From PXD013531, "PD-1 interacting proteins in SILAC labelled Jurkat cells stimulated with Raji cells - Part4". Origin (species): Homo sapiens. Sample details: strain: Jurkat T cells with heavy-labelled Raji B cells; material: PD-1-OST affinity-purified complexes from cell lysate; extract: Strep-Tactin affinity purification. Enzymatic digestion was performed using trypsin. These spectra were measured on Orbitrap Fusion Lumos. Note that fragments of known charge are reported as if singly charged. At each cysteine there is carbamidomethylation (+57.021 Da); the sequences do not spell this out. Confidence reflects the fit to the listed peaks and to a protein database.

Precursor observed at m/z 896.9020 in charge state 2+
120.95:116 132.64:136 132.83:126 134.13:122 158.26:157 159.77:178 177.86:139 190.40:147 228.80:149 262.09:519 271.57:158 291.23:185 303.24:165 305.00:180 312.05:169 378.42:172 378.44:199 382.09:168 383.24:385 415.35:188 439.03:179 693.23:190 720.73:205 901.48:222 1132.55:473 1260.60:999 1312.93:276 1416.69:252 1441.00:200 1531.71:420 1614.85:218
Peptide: TCDGVQCAFEELVEK[+8.0142]
Reliability: very likely
Other possibilities: none close
Elemental formula: C68[13C]6H117N17[15N]2O28S2; Calculated monoisotopic mass: 1791.7899 Da; Explained intensity: 44%; Cleavages seen: 6 of 14; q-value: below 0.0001; Species: Homo sapiens; Precursor neutral mass: 1791.789 Da; Order taken from the database: T1-C2, G4-V5, C7-A8, F9-L12, V13-K15
Matched peaks: 383.24: y3, 901.48: y7, 1132.55: y9, 1260.60: y10, 1416.69: y12, 1531.71: y13, 262.09: b2